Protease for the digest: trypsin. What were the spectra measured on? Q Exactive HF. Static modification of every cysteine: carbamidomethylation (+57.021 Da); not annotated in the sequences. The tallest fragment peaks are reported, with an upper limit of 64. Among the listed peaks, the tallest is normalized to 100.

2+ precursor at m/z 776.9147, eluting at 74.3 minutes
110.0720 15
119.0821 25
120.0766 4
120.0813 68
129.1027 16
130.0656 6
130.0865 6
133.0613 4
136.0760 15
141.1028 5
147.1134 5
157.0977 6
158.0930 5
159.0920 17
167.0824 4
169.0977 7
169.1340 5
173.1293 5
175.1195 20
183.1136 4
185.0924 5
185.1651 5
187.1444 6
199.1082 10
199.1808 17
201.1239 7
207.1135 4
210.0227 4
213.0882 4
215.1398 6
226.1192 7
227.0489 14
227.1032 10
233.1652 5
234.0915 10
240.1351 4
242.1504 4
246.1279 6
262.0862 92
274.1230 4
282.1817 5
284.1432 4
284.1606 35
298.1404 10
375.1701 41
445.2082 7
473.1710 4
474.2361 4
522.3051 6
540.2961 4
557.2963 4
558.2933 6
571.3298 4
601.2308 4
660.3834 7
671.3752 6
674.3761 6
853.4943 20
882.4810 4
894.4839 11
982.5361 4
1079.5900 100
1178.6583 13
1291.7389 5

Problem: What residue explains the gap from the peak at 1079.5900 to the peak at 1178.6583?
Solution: The match is valine (V): gap 99.0683, residue mass 99.0684.

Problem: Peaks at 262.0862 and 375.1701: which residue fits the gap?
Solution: The observed gap, 113.0839, agrees with the residue mass of leucine or isoleucine (L/I), 113.0841.

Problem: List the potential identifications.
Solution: TCIVPEAFLLFSR
Probability correct: 99%

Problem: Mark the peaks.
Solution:
imm(F)	120.0813
y1-NH3	158.0930
y1	175.1195
PE-CO internal	199.1082
PE internal	227.1032
a2	234.0915
CI-CO internal	246.1279
b2	262.0862
CI internal	274.1230
PEA internal	298.1404
b3	375.1701
PEAF internal	445.2082
b4	474.2361
y4	522.3051
y9^2	540.2961
PEAFL internal	558.2933
PEAFLL internal	671.3752
y7	853.4943
y8	982.5361
y9	1079.5900
y10	1178.6583
y11	1291.7389

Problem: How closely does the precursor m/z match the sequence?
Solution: Calculated m/z: 776.9132; error: +1.9 ppm.